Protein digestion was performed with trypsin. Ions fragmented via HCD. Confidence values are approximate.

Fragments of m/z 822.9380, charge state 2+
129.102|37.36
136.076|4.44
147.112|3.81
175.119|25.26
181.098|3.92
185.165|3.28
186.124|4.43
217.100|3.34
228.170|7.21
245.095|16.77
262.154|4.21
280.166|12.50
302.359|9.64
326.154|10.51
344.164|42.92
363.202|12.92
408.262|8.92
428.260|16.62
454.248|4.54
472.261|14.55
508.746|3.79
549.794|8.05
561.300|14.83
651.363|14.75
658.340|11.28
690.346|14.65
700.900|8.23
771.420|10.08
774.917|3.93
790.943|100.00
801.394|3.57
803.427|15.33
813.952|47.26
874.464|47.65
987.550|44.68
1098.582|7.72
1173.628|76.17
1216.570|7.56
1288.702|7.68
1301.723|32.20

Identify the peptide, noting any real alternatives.
M[+15.9949]PVKWIAIESLADR
Certainty: near certain, 99%
Also possible: n/a

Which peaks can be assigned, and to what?
175.12 y1
181.10 b2-CH4SO
217.10 a2
228.17 internal-VK
245.10 b2
280.17 b3-CH4SO
326.15 b3-H2O
344.16 b3
408.26 b4-CH4SO
454.25 b4-H2O
472.26 b4
561.30 y5
651.36 y11²⁺
658.34 b5
690.35 y6
700.90 y12²⁺
771.42 b6
790.94 prec-CH4SO²⁺
803.43 y7
874.46 y8
987.55 y9
1173.63 y10
1301.72 y11

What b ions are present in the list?
b2, b3, b4, b5 and b6.